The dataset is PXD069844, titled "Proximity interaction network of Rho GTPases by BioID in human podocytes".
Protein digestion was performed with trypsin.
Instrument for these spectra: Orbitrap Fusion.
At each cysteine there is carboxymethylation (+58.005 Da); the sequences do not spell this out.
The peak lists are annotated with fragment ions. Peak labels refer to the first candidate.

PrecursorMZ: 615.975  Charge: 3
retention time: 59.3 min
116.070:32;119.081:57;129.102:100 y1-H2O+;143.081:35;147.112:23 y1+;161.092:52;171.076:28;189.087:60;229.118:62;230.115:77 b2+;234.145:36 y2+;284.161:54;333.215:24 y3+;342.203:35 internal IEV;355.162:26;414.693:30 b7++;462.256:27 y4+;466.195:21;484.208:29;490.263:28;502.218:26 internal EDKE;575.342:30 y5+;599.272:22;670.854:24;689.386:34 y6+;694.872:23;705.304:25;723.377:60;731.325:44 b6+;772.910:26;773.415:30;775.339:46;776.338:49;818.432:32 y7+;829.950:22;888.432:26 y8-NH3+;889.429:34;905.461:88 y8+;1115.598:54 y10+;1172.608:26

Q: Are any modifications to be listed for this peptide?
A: None.

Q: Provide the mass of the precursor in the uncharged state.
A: First m/z − 1.00728, then × 3: 1844.903 Da.

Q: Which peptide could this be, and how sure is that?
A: TQEDKEPISENIEVSK
Certainty: almost certain, 99%
Other contenders: none found

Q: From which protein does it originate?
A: Shugoshin 2 (SGO2, Q562F6), residues 650 to 665.

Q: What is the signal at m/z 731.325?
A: Ion: b6+. m/z: 731.325. Corresponds to the first 6 residues (TQEDKE), charge 1+.